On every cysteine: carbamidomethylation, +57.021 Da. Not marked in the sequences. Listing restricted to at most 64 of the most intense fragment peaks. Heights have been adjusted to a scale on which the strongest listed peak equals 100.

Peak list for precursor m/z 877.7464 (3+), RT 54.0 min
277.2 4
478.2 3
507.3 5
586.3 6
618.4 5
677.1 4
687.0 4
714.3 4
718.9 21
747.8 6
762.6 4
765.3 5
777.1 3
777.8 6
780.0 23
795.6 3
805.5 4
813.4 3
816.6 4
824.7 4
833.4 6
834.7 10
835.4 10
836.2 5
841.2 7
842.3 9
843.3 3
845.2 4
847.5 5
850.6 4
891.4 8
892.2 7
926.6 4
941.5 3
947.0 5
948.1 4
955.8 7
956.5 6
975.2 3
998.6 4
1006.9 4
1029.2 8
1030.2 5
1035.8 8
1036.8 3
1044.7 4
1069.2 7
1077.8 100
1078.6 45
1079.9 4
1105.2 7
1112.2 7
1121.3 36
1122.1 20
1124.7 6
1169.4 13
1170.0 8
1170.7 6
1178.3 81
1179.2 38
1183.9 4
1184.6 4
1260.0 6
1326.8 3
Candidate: IYNSPFQLNMLQEKECESLCK [near certain]
Modified residues: only the fixed ones
Chemical formula: C113H179N29O37S3
Monoisotopic mass: 2630.2179 Da
Precursor mass error: -0.2 ppm
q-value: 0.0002
From protein: Transmembrane 9 superfamily member 1 (EMP70, P32802)
Protein positions: 104-124
Observed mass: 2630.217 Da
Assigned peaks: 507.3 (y4) | 777.8 (y12 2+) | 891.4 (y14 2+) | 1029.2 (y16 2+) | 1077.8 (y17 2+) | 718.9 (y17 3+) | 1121.3 (y18 2+) | 1178.3 (y19 2+) | 277.2 (b2) | 478.2 (b4) | 850.6 (b7) | 998.6 (b16 2+) | 618.4 (y5-H2O) | 833.4 (b7-NH3) | 834.7 (y13 2+ or y20-NH3 3+) | 1169.4 (y19-H2O 2+ or y19-NH3 2+)

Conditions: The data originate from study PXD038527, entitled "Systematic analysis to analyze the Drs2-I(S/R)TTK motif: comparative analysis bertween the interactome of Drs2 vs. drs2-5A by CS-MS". Source organism: Saccharomyces cerevisiae. Sample details: material: cells; treatment: DSSO crosslinking 2.5 mM; extract: GFP-Trap pull-down. Protein cleavage by trypsin. The spectra come from LTQ Orbitrap Velos, and fragmentation was by CID. MS2 resolution: low (0.5 m/z tolerance).